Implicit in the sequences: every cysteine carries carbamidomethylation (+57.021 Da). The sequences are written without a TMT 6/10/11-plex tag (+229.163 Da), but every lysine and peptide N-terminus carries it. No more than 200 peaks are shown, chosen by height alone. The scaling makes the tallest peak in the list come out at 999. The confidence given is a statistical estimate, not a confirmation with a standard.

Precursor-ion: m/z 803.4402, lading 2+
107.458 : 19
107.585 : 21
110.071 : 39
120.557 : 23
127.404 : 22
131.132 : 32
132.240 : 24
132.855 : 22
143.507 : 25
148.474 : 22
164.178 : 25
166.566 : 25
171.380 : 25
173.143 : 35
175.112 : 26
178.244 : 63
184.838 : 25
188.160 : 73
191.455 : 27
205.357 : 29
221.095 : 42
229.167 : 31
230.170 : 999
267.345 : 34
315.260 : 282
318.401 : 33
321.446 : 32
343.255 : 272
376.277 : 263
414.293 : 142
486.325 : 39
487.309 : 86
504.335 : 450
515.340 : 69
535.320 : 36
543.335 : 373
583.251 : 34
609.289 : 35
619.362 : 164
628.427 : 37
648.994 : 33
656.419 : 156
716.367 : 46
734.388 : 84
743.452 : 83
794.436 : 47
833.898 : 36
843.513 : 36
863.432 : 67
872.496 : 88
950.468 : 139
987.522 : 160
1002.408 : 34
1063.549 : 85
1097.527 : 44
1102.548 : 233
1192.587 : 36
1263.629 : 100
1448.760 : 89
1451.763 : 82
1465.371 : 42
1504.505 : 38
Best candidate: IAELSEDDQK
Reliability: almost certain
Close rivals: none found
Mass error: -0.3 ppm | Bonds covered: 9 of 9 | Protein: GTP-binding protein 4 (GTPBP4, Q9BZE4) | Location: 296-305 | Species: Homo sapiens | Observed mass: 1604.866 Da | Residues whose order the peaks leave open: none
Annotation:
- 131.132: reporter
- 230.170: tag ion
- 315.260: a1
- 343.255: b1
- 376.277: y1
- 414.293: b2
- 486.325: y2-H2O
- 487.309: y2-NH3
- 504.335: y2
- 515.340: a3
- 543.335: b3
- 619.362: y3
- 628.427: a4
- 656.419: b4
- 734.388: y4
- 743.452: b5
- 794.436: p-H2O^2
- 863.432: y5
- 872.496: b6
- 950.468: y6
- 987.522: b7
- 1063.549: y7
- 1102.548: b8
- 1192.587: y8
- 1263.629: y9

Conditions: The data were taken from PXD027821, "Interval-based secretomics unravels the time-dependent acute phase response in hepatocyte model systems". Sample source (organism): Homo sapiens. Conditions of this sample: material: secretome (cell culture supernatant). Digested with trypsin. MS instrument: Q Exactive.